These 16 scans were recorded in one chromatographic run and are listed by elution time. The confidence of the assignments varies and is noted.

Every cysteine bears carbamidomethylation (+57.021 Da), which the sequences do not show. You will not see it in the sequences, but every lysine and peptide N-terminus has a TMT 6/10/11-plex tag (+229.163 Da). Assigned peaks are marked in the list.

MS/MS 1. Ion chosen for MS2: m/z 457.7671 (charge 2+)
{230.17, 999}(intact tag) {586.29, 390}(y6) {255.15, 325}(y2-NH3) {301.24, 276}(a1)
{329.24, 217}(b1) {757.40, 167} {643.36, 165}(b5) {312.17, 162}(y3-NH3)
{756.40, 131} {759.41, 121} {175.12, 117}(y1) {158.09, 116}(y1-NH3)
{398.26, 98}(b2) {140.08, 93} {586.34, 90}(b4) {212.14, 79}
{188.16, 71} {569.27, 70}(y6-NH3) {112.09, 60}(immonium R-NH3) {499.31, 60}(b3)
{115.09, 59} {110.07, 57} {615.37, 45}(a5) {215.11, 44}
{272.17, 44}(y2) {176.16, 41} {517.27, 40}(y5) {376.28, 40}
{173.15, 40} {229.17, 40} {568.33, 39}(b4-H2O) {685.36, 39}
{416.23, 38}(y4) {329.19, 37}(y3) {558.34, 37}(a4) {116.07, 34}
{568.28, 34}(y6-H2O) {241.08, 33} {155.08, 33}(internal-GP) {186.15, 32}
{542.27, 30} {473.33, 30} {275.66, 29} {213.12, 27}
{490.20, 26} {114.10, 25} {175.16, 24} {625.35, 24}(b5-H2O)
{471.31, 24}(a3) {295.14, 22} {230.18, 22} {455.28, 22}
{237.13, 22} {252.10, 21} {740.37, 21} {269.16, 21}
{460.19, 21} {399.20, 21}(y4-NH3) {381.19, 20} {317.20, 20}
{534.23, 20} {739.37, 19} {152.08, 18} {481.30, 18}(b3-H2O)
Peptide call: VS(-h2o)TSGPR
Reliability: 90%
Error: +1.3 ppm
Protein: Keratin, type II cytoskeletal 8 (KRT8, P05787)

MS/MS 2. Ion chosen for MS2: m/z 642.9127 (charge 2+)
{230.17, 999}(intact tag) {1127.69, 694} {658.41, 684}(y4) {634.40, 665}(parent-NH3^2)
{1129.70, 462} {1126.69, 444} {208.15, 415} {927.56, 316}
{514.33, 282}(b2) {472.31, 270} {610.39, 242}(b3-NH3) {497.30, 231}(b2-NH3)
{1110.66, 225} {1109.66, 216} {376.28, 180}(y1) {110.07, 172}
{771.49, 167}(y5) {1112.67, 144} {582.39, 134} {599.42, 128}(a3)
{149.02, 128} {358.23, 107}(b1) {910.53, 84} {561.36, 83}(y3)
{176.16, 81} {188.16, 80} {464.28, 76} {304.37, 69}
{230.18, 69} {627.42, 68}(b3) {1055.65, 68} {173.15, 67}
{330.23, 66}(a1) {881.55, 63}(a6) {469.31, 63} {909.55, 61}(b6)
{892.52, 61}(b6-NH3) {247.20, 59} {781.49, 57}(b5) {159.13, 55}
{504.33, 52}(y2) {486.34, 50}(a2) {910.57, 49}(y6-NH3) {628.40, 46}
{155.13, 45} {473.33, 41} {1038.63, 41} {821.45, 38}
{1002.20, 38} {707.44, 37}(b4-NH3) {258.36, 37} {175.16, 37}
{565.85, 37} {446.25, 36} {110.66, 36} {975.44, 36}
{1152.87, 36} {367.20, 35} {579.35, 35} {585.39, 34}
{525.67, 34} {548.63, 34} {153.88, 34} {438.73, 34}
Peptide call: QRLPGQK
Reliability: 99%
Error: +2.3 ppm
Protein: Pyridoxal-dependent decarboxylase domain-containing protein 1 (PDXDC1, Q6P996)

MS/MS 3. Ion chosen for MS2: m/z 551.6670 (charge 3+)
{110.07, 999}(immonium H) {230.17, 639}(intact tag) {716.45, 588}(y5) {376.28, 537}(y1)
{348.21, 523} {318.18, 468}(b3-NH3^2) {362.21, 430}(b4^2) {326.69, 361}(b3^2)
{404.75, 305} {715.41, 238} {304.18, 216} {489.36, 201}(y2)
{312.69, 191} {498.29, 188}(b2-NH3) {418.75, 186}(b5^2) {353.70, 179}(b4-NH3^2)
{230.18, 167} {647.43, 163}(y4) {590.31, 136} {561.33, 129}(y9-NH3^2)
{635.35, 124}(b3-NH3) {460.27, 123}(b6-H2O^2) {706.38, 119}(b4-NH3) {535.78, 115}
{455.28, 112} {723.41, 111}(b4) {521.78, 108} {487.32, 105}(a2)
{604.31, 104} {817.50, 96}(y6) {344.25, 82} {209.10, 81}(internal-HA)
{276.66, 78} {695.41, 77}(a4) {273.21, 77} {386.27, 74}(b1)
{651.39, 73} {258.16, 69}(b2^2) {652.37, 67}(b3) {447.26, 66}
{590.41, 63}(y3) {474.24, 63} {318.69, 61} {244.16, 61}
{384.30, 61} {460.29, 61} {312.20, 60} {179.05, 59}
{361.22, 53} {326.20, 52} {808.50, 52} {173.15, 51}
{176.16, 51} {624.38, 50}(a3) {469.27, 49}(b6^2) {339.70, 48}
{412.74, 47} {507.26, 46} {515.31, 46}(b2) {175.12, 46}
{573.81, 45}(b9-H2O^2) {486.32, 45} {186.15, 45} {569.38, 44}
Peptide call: REHALTS(-h2o)GTIK
Reliability: 85%
Error: +1.0 ppm
Protein: Elongin-C (ELOC, Q15369)

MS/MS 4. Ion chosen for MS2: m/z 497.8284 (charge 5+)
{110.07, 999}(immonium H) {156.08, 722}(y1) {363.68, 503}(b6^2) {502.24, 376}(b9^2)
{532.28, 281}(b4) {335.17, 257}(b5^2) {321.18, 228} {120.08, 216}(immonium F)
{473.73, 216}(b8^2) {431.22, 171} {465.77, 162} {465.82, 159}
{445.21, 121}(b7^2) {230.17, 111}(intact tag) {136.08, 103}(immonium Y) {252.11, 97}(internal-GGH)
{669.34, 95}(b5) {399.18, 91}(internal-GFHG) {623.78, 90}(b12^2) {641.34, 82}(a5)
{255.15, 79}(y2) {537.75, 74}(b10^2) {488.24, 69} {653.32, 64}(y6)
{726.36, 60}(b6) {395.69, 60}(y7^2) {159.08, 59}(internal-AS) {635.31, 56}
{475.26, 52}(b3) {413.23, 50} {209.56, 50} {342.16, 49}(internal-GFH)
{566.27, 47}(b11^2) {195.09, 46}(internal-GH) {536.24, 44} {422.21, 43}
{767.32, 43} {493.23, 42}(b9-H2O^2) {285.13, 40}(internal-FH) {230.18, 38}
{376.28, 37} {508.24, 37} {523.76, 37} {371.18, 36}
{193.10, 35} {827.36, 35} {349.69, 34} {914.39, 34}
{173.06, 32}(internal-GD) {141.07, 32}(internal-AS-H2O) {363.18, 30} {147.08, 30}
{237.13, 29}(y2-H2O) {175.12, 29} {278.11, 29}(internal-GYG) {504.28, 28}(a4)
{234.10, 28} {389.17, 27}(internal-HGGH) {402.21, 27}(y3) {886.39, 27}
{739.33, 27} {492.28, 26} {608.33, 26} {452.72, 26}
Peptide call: GMGGHGYGGAGDASSGFHGGHFVH
Reliability: 99%
Error: +3.0 ppm
Protein: Heterogeneous nuclear ribonucleoprotein H3 (HNRNPH3, P31942)
Specificity: one end was not made by the enzyme

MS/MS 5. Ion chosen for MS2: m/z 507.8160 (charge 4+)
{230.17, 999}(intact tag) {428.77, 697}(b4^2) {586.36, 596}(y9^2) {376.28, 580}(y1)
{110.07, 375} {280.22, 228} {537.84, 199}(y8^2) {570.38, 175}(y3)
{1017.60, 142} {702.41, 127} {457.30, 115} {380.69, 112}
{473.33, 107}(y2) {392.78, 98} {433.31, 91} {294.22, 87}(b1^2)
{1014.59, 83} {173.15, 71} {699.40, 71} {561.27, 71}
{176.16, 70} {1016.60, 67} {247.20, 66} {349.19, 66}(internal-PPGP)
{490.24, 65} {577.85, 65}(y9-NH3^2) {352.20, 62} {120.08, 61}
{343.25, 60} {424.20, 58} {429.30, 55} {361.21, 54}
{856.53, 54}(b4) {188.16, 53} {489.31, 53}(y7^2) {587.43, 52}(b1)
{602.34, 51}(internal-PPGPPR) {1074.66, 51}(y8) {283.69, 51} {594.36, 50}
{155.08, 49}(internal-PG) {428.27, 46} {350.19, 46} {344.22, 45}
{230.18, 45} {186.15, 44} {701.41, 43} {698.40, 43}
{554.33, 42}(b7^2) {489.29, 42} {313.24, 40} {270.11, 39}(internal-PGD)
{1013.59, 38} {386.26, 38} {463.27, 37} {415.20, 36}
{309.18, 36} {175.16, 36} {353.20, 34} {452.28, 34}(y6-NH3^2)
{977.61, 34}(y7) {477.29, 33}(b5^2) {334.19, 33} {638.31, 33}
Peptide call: KPGDPPGPPRPPK selected as M+1
Reliability: 99%
Protein: Splicing factor, arginine/serine-rich 19 (SCAF1, Q9H7N4)

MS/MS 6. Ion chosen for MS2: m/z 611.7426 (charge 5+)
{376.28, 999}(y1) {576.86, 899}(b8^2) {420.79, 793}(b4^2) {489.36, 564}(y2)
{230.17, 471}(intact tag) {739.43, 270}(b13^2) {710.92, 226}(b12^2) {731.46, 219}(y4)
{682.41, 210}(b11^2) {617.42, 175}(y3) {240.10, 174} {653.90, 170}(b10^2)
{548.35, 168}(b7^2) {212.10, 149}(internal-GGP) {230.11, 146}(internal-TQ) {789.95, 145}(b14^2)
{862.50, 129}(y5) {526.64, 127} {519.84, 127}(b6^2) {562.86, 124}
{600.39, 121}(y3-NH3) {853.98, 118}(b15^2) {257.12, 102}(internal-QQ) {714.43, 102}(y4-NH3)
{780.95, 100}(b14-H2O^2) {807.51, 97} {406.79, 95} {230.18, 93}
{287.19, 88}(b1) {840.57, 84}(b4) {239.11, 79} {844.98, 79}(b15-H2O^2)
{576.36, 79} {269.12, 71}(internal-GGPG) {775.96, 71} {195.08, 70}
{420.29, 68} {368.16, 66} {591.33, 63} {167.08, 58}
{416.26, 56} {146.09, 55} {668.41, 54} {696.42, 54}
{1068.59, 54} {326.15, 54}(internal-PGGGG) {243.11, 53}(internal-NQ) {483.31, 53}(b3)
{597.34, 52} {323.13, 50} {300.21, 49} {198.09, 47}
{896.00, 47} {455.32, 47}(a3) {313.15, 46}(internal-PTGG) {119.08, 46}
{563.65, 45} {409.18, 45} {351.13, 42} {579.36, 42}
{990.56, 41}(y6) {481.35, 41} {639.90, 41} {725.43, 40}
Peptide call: GPVKPTGGPGGGGTQTQQQMNQLK selected as M+1
Reliability: 99%
Protein: Probable ATP-dependent RNA helicase DDX6 (DDX6, P26196)

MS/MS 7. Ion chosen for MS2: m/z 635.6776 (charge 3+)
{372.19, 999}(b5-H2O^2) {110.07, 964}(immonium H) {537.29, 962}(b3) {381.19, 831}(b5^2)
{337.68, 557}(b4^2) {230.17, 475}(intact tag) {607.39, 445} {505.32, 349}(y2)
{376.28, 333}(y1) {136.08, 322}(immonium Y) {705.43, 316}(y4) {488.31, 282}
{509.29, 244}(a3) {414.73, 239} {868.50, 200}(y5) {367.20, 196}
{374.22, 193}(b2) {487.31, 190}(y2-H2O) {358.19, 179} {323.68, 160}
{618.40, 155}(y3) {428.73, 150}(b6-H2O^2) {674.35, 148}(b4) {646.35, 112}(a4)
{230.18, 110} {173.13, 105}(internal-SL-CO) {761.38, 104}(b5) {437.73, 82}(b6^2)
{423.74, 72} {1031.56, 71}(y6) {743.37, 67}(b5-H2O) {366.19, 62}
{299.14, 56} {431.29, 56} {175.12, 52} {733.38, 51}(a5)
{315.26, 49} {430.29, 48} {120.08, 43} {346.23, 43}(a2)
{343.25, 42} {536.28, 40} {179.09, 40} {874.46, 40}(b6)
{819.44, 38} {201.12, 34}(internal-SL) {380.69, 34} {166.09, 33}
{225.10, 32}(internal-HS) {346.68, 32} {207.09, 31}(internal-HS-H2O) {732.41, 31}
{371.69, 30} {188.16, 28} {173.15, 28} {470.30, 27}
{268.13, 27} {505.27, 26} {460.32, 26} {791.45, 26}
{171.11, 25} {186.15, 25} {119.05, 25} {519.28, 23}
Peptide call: GSYHSLYYSIEK
Reliability: 99%
Error: +1.3 ppm
Protein: Very-long-chain (3R)-3-hydroxyacyl-CoA dehydratase 2 (HACD2, Q6Y1H2)

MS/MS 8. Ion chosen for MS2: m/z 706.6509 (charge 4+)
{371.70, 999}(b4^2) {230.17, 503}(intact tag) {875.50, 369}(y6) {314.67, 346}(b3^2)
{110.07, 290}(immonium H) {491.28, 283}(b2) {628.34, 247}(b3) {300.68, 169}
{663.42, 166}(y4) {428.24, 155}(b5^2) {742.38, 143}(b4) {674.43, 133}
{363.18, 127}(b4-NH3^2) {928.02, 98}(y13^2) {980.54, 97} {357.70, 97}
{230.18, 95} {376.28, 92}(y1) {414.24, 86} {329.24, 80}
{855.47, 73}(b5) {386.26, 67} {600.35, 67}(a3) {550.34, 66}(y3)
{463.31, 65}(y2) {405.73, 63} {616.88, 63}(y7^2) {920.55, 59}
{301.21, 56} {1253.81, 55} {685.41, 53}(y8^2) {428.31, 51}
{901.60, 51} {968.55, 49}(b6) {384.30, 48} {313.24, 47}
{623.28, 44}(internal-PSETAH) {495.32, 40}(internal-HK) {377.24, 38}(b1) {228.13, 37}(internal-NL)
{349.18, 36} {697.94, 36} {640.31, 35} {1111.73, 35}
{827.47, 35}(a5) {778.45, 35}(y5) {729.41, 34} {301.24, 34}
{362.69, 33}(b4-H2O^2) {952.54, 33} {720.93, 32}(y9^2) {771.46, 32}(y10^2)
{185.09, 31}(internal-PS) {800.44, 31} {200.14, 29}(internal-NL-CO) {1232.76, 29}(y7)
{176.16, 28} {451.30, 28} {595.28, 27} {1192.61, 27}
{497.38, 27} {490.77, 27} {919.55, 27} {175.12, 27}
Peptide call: FNHNLLPSETAHKPDLSSK selected as M+1
Reliability: 99%
Protein: Tight junction protein 1 (TJP1, Q07157)

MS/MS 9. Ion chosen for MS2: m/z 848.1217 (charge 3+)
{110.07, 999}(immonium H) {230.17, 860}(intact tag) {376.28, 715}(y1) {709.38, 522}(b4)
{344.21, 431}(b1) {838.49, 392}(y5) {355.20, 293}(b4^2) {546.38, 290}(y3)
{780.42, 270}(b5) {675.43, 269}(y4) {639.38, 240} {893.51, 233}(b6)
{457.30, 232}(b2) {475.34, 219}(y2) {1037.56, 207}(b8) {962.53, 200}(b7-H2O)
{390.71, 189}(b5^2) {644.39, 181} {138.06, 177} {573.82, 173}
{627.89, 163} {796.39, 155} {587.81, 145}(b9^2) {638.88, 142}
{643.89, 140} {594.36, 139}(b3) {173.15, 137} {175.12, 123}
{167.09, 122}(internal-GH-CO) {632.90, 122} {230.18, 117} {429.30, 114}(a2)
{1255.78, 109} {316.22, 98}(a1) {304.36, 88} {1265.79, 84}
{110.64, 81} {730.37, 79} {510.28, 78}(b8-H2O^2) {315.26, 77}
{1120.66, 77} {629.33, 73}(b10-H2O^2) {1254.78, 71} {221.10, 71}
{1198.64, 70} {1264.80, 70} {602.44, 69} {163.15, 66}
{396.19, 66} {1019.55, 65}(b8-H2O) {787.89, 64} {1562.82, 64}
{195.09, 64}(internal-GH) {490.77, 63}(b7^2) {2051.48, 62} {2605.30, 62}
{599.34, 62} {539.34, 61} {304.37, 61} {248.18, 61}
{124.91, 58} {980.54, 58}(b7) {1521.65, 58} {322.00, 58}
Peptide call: NLHDALSGHTSNNIYEAVK selected as M+1
Reliability: 90%
Protein: Elongator complex protein 3 (ELP3, Q9H9T3)

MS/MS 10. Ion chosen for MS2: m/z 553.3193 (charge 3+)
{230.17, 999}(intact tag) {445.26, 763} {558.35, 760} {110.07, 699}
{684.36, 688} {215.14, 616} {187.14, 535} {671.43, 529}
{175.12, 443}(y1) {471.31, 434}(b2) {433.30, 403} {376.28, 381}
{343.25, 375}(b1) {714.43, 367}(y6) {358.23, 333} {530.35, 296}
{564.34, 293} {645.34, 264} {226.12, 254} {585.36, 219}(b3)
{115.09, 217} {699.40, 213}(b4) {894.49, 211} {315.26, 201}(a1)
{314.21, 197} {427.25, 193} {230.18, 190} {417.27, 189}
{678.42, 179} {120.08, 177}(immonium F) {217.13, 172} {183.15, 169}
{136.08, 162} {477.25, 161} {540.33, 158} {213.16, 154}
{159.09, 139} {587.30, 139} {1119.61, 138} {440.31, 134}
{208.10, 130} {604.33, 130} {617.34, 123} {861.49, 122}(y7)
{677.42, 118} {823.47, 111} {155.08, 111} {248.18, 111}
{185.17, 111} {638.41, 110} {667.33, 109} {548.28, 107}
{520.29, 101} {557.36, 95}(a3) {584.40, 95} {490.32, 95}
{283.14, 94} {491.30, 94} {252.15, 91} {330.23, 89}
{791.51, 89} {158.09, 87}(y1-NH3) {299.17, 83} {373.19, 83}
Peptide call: IQNNPFGIQIQR selected as M+1
Reliability: 99%
Protein: Probable maltase-glucoamylase 2 (MGAM2, Q2M2H8)

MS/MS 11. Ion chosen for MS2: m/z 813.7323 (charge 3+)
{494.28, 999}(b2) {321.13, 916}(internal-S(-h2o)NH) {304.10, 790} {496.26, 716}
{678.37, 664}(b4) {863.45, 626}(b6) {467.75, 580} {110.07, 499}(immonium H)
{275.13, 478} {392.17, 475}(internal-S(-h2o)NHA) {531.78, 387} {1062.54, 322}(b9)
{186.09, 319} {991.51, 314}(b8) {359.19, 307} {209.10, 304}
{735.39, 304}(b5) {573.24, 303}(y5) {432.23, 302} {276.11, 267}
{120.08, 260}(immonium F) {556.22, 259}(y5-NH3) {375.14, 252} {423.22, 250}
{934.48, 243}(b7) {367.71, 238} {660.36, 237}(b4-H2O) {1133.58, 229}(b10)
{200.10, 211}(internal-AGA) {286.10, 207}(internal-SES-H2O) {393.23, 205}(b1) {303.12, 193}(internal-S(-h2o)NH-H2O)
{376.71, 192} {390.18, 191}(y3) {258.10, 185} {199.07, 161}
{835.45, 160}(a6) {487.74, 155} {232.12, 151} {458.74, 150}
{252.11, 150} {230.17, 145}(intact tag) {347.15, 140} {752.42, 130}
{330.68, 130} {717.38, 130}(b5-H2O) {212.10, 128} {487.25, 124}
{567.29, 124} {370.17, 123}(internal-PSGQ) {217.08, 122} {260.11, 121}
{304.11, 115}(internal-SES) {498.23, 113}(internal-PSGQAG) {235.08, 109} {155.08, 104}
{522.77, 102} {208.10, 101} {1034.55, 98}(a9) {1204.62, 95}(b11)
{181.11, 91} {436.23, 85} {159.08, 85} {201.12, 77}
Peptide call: YTPSGQAGAAASESLFVS(-h2o)NHAY
Reliability: 85%
Error: +1.9 ppm
Protein: Fructose-bisphosphate aldolase A (ALDOA, P04075)

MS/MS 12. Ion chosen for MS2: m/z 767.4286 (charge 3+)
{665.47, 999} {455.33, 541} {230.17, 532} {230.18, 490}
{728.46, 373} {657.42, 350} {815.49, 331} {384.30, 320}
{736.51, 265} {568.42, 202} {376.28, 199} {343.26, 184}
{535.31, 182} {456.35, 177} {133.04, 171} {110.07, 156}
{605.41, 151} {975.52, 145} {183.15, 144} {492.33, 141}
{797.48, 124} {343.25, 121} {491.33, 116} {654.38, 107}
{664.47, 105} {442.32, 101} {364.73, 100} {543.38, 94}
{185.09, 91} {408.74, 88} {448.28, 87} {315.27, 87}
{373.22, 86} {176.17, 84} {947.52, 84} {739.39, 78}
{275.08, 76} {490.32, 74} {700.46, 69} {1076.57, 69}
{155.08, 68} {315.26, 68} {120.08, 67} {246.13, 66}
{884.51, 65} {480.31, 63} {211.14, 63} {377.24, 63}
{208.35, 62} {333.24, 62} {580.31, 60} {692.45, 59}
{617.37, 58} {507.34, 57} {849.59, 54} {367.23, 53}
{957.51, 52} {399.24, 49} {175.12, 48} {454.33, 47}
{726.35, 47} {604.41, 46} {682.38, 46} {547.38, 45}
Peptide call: no peptide assigned

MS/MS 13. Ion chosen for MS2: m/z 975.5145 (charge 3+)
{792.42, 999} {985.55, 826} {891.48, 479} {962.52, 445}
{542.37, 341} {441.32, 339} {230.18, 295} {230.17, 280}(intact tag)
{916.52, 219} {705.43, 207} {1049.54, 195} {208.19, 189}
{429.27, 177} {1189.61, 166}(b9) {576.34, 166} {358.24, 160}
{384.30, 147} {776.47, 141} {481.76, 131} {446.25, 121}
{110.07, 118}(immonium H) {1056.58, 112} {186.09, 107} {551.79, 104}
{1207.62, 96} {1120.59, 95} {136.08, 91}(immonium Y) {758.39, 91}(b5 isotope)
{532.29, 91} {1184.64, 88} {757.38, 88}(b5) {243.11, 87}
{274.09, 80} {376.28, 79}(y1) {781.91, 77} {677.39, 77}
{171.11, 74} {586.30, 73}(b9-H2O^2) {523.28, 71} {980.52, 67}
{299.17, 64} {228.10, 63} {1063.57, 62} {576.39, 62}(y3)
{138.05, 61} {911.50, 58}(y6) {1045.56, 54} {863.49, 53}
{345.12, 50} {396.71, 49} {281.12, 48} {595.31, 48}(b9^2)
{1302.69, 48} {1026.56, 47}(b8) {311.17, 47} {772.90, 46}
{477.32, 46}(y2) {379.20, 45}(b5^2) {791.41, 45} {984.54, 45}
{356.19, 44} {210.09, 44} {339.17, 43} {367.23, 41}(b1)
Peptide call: HFAGDVLGYVTPWNSHGYDVTK selected as M+3
Reliability: 75%

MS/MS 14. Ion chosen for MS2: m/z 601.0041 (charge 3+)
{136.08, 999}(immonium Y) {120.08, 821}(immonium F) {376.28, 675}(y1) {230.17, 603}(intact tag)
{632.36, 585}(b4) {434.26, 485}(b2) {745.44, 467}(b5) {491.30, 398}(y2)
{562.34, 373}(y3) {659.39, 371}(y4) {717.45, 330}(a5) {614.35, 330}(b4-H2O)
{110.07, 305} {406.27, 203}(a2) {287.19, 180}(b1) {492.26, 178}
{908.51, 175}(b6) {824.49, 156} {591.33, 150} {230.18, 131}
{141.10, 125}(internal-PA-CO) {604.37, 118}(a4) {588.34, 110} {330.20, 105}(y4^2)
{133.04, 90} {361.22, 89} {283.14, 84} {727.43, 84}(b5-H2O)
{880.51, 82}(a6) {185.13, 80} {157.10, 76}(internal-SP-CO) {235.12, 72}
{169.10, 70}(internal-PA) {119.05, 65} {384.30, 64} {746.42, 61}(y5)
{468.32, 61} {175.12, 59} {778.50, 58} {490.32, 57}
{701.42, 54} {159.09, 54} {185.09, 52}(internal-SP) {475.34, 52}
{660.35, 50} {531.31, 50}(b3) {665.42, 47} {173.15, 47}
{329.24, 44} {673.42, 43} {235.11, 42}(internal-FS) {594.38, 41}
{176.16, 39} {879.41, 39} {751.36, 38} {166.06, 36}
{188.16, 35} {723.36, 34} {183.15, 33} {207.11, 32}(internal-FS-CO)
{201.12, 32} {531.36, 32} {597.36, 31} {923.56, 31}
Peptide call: GFPTIYFSPAN(deam)K
Reliability: 99%
Error: +2.3 ppm
Protein: Protein disulfide-isomerase A3 (PDIA3, P30101)

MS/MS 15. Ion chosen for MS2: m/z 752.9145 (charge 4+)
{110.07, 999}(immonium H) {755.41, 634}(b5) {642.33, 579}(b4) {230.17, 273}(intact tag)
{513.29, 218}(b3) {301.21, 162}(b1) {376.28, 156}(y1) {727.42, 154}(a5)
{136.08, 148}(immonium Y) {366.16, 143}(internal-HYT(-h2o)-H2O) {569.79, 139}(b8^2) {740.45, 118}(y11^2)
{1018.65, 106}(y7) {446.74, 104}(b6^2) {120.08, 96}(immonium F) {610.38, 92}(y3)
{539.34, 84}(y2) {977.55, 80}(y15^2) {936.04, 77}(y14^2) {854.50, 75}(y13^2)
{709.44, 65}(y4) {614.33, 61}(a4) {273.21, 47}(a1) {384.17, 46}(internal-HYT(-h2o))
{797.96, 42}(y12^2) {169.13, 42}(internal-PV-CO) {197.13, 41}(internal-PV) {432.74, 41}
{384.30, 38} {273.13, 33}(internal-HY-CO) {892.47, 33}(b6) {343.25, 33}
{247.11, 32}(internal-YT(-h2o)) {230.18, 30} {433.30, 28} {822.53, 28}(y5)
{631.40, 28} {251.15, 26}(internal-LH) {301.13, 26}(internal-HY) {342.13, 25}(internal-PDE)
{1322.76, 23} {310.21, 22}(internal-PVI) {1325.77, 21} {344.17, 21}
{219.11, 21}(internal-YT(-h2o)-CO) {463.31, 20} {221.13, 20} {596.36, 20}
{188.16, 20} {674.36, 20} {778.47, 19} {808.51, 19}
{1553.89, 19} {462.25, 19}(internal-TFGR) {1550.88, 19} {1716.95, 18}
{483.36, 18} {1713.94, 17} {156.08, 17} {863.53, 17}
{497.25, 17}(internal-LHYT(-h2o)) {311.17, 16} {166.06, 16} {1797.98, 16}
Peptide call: APDELHYT(-h2o)YLDTFGRPVIVAYK
Reliability: 90%
Error: +2.5 ppm
Protein: Dolichyl-diphosphooligosaccharide--protein glycosyltransferase subunit 1 (RPN1, P04843)

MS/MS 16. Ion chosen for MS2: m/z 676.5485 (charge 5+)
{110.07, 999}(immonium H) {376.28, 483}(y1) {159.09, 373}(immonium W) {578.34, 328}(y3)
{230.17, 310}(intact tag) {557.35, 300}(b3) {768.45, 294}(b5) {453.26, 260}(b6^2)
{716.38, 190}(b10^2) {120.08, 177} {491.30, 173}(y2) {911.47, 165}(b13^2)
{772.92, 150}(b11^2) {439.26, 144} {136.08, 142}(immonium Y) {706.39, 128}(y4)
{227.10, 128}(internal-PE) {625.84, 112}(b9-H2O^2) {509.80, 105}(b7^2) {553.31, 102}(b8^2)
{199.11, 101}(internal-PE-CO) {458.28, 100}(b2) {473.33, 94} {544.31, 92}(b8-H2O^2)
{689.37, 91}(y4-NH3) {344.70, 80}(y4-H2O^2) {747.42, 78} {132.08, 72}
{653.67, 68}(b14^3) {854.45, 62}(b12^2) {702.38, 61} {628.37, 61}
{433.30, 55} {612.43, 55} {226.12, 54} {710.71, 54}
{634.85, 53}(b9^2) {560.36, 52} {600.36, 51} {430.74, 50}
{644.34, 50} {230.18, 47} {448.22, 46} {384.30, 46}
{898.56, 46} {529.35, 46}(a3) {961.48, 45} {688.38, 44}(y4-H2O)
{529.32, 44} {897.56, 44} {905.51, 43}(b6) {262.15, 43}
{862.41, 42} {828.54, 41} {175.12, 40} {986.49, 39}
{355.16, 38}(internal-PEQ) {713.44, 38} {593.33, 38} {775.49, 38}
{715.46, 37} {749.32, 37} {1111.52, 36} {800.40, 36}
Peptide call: DLVPNHLSYYLYNHVAMWPEQSDK selected as M+1
Reliability: 99%
Protein: Leucine--tRNA ligase, cytoplasmic (LARS1, Q9P2J5)

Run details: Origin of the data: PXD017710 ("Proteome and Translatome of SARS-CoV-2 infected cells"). Organism(s): Homo sapiens. Methanol/chloroform precipitation, urea lysis, LysC/trypsin digestion, C18 SepPak desalting, TMT labelling, pooling, high-pH reversed-phase fractionation (8 fractions); Q Exactive HF. Sample details: run type: fraction series; material: cells; fraction: 7. Protease for the digest: trypsin. Fragmentation was carried out by HCD, with Q Exactive HF as the instrument.